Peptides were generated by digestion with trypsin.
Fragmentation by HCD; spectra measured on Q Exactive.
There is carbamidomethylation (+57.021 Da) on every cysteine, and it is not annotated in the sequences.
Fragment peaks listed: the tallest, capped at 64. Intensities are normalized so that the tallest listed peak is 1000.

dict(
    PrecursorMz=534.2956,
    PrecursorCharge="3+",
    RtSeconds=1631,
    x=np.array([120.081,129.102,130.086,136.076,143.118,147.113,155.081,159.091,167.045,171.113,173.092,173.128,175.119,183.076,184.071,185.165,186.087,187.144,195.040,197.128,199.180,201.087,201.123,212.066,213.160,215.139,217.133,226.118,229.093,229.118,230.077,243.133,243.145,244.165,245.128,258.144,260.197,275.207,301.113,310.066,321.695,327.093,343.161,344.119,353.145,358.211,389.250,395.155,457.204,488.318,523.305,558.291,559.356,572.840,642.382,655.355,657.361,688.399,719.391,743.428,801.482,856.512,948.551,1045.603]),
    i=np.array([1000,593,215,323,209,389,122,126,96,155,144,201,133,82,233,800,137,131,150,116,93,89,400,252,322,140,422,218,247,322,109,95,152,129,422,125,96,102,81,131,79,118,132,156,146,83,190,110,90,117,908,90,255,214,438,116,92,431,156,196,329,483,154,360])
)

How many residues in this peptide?
Number of residues: 14.

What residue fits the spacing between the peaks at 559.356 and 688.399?
With a residue mass of 129.043, glutamate (E) matches the gap of 129.043.

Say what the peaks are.
y1 +K	147.113
y2 +K	275.207
y3 +N	389.250
y4 +V	488.318
y5 +A	559.356
y6 +E	688.399
y7 +I	801.482
y8 +F	948.551
y9 +P	1045.603
y9²⁺	523.305
y10²⁺ +V	572.840
b2 +NN	229.093
b3 +D	344.119
b4 +I	457.204
y1-H2O	129.102
y1-NH3	130.086
b2-NH3	212.066
b3-NH3	327.093
int(NDI)	343.161
int(PFI)	358.211
int(PFIEA)	558.291
int(PFIEAV)	657.361
imm F	120.081

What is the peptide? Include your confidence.
NNDIVPFIEAVNKK (confidence 99%)

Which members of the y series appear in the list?
y1, y2, y3, y4, y5, y6, y7, y8, y9 and y10.

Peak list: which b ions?
b2, b3 and b4.

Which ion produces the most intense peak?
The ion at m/z 120.081 is imm F, corresponding to the immonium ion of phenylalanine.